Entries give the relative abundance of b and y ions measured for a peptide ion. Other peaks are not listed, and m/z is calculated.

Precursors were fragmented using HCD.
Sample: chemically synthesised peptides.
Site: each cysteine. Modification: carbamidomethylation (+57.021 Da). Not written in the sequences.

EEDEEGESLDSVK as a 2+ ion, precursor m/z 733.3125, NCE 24
mass 834.420 | h 1.000 | annotation y8
mass 648.356 | h 0.507 | annotation y6
mass 963.463 | h 0.427 | annotation y9
mass 1207.532 | h 0.275 | annotation y11
mass 259.092 | h 0.188 | annotation b2
mass 777.399 | h 0.163 | annotation y7
mass 147.113 | h 0.161 | annotation y1
mass 374.119 | h 0.160 | annotation b3
mass 448.240 | h 0.146 | annotation y4
mass 1092.505 | h 0.141 | annotation y10
mass 333.213 | h 0.118 | annotation y3
mass 503.162 | h 0.081 | annotation b4
mass 246.181 | h 0.080 | annotation y2
mass 561.324 | h 0.067 | annotation y5

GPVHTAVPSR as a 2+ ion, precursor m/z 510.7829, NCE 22
mass 384.212 | h 1.000 | annotation y7 2+
mass 630.357 | h 0.620 | annotation y6
mass 391.209 | h 0.383 | annotation b4
mass 529.309 | h 0.370 | annotation y5
mass 359.204 | h 0.316 | annotation y3
mass 662.362 | h 0.264 | annotation b7
mass 492.257 | h 0.246 | annotation b5
mass 767.416 | h 0.220 | annotation y7
mass 458.272 | h 0.163 | annotation y4
mass 433.746 | h 0.143 | annotation y8 2+
mass 563.294 | h 0.110 | annotation b6
mass 866.484 | h 0.077 | annotation y8
mass 155.081 | h 0.072 | annotation b2
mass 482.272 | h 0.070 | annotation y9 2+
mass 175.119 | h 0.069 | annotation y1
mass 254.150 | h 0.067 | annotation b3
mass 759.415 | h 0.028 | annotation b8

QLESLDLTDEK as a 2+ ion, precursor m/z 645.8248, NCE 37
mass 276.155 | h 1.000 | annotation y2
mass 492.230 | h 0.885 | annotation y4
mass 720.341 | h 0.734 | annotation y6
mass 391.182 | h 0.675 | annotation y3
mass 605.314 | h 0.634 | annotation y5
mass 147.113 | h 0.517 | annotation y1
mass 920.457 | h 0.377 | annotation y8
mass 1049.500 | h 0.276 | annotation y9
mass 833.425 | h 0.230 | annotation y7
mass 242.150 | h 0.228 | annotation b2
mass 371.193 | h 0.129 | annotation b3
mass 1162.584 | h 0.035 | annotation y10
mass 686.336 | h 0.009 | annotation b6
mass 571.309 | h 0.009 | annotation b5
mass 458.225 | h 0.008 | annotation b4